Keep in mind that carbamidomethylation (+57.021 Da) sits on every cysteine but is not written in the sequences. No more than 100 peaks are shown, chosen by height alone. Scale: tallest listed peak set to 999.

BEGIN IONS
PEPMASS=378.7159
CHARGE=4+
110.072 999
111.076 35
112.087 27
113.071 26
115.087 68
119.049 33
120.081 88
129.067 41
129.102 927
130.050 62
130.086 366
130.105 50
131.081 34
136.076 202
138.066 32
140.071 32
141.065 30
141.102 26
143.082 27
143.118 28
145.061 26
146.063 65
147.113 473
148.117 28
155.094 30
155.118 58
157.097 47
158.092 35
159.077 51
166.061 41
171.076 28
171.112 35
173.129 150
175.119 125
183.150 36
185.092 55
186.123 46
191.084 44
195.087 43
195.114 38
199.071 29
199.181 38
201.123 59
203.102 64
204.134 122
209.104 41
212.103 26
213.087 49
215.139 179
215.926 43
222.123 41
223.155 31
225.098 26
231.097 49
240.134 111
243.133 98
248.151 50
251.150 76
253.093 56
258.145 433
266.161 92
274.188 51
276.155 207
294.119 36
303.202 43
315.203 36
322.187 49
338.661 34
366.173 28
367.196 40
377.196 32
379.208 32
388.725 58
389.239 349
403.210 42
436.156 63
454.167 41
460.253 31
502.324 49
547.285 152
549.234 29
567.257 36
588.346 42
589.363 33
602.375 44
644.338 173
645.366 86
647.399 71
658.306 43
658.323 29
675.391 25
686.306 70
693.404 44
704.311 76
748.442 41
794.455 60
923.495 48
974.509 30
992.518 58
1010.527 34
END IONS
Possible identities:
- HKGKLETESLLEK (prob. 99%)
Mods: none; Chemical formula: C66H114N18O22; Bond coverage: 8 of 12; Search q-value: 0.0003; Protein match: NAD-dependent epimerase/dehydratase domain-containing protein (LOC100821428, I1IIN2); Organism: Brachypodium distachyon; Observed mass: 1510.834 Da; Order taken from the database: H1-K2, G3-E6
Fragment assignments: 110.072 is Imm-H, 129.102 is y1-H2O, 147.113 is y1, 258.145 is y2-H2O, 130.086 is y1-NH3, 389.239 is y3, 276.155 is y2, 266.161 is b2, 794.455 is b7, 992.518 is b9-H2O, 388.725 is b7-H2O++, 130.105 is y1-H2O iso1, 248.151 is b2-H2O, 502.324 is y4, 923.495 is b8, 693.404 is b6, 111.076 is Imm-H iso1, 1010.527 is b9, 148.117 is y1 iso1, 675.391 is b6-H2O

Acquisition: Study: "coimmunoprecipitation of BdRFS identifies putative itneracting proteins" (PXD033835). Sample organism: Brachypodium distachyon. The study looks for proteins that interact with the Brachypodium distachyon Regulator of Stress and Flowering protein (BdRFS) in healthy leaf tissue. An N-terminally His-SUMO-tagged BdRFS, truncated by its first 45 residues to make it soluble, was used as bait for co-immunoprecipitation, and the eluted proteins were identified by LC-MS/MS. Sample conditions: material: leaf; health: healthy; extract: co-immunoprecipitation eluate, in-gel trypsin digest. Enzymatic digestion was performed using trypsin. Data were collected on Q Exactive HF. Fragments with a clear isotope pattern were recalculated as singly charged ions.